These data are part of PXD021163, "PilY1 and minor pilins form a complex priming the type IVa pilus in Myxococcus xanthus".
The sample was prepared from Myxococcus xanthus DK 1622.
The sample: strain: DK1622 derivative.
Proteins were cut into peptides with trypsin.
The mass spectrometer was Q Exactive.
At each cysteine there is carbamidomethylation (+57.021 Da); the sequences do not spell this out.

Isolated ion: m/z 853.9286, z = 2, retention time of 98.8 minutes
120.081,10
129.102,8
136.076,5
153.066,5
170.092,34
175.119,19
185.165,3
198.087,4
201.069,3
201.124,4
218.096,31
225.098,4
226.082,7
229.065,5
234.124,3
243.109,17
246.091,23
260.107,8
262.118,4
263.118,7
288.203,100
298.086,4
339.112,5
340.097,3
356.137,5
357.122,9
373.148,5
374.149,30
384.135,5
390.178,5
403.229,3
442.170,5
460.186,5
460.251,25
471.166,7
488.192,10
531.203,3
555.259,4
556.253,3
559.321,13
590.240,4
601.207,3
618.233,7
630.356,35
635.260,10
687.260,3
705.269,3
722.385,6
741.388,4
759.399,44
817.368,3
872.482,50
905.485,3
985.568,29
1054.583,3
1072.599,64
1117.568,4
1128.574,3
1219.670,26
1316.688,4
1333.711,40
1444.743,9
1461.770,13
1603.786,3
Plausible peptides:
* NMQNFSLLEAVGDLR - very strong, 99%
Mods: none
Formula: C73H119N21O24S
Calculated mass: 1705.8458 Da
Bond coverage: 13 of 14
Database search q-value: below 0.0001
From protein: Phospho-2-dehydro-3-deoxyheptonate aldolase (aroF, Q1CZH7)
Observed mass: 1705.843 Da
Stretches of unproven order: N1-M2
What each peak is: imm F at 120.081, y1 at 175.119, internal SL at 201.124, a2 at 218.096, b2-NH3 at 229.065, internal NF-CO at 234.124, internal QN at 243.109, b2 at 246.091, internal MQ at 260.107, internal NF at 262.118, y2 at 288.203, b3-H2O at 356.137, b3-NH3 at 357.122, b3 at 374.149, internal QNF at 390.178, y3 at 403.229, y4 at 460.251, b4-NH3 at 471.166, b4 at 488.192, y5 at 559.321, b5-NH3 at 618.233, y6 at 630.356, b5 at 635.260, b6-NH3 at 705.269, y13-H2O^2 at 722.385, y7-H2O at 741.388, y7 at 759.399, b7-H2O at 817.368, y8 at 872.482, y9 at 985.568, y10-H2O at 1054.583, y10 at 1072.599, y11 at 1219.670, y12-NH3 at 1316.688, y12 at 1333.711, y13-NH3 at 1444.743, y13 at 1461.770